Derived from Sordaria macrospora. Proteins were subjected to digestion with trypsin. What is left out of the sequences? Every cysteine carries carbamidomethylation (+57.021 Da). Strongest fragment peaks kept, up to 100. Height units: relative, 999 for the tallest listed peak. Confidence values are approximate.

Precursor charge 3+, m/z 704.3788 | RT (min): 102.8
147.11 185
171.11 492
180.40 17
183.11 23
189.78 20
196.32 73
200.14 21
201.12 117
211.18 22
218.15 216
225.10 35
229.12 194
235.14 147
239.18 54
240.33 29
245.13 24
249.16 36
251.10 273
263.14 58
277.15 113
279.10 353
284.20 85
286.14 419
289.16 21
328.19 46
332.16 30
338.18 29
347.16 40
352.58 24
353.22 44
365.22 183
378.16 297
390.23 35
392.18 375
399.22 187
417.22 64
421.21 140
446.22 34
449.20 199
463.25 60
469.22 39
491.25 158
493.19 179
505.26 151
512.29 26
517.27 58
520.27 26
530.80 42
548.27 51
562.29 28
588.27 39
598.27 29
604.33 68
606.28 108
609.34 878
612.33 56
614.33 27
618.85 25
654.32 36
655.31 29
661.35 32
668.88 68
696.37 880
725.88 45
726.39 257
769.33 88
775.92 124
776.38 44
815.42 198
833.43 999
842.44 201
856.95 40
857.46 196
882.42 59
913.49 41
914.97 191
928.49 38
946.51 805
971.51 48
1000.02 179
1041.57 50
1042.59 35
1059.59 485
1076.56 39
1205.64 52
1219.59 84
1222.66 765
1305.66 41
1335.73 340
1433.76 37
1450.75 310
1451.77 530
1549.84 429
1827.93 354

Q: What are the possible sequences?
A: LGLDYVDLYLLHSPFFAK
How sure: confident

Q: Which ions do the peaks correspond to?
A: 218.15 (y(2)), 365.22 (y(3)), 183.11 (y(3)++), 512.29 (y(4)), 609.34 (y(5)), 696.37 (y(6)), 833.43 (y(7)), 417.22 (y(7)++), 946.51 (y(8)), 1059.59 (y(9)), 1222.66 (y(10)), 1335.73 (y(11)), 1450.75 (y(12)), 725.88 (y(12)++), 1549.84 (y(13)), 856.95 (y(14)++), 1827.93 (y(15)), 171.11 (b(2)), 284.20 (b(3)), 399.22 (b(4)), 562.29 (b(5)), 661.35 (b(6)), 776.38 (b(7)), 200.14 (y(2)-H2O), 201.12 (y(2)-NH3), 815.42 (y(7)-H2O), 1205.64 (y(10)-NH3), 1433.76 (y(12)-NH3), 225.10 (int HS), 229.12 (int LD), 235.14 (int YV-CO), 245.13 (int PF), 249.16 (int LY-CO), 251.10 (int DY-CO), 263.14 (int YV), 277.15 (int LY), 279.10 (int DY), 286.14 (int GLD), 328.19 (int VDL), 332.16 (int SPF), 338.18 (int LHS), 378.16 (int DYV), 392.18 (int LDY), 449.20 (int GLDY), 469.22 (int HSPF), 491.25 (int LDYV), 493.19 (int DYVD), 505.26 (int DLYL), 1451.77 (y(12) isotope)